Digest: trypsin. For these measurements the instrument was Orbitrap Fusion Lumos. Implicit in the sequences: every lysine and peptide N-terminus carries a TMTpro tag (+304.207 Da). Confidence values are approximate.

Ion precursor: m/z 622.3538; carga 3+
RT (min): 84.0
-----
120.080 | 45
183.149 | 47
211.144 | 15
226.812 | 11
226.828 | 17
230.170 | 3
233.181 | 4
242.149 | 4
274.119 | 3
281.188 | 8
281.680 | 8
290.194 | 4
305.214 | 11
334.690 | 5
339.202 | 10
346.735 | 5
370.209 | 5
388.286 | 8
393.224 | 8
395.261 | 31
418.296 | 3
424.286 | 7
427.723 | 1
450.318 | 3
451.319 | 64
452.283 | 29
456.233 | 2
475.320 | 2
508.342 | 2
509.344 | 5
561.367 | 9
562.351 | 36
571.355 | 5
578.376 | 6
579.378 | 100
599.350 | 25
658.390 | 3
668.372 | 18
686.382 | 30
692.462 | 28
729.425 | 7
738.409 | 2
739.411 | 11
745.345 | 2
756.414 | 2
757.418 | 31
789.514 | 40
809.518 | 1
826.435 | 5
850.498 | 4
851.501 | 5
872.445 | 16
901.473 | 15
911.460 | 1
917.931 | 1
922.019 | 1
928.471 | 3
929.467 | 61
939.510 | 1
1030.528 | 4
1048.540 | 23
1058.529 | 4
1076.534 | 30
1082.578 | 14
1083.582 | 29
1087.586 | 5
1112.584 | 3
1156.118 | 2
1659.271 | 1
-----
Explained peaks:
  451.319 y1
  579.378 y2
  290.194 y2²⁺
  692.462 y3
  346.735 y3²⁺
  789.514 y4
  395.261 y4²⁺
  452.283 b1
  599.350 b2
  686.382 b3
  757.418 b4
  872.445 b5
  929.467 b6
  1076.534 b7
  561.367 y2-H2O
  562.351 y2-NH3
  281.680 y2-NH3²⁺
  668.372 b3-H2O
  739.411 b4-H2O
  911.460 b6-H2O
  1058.529 b7-H2O
  424.286 a1
  571.355 a2
  658.390 a3
  729.425 a4
  901.473 a6
  1048.540 a7
  183.149 PI-CO internal
  211.144 PI internal
  242.149 IQ internal
  339.202 PIQ internal
  120.080 F immonium
  305.214 whole tag
Putative peptide: FFSAN[Deamidated]GFPIQK 99%
Elemental formula: C77[13C]14H135N15[15N]4O22 | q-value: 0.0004 | Precursor neutral mass: 1864.040 Da | Residues whose order the peaks leave open: none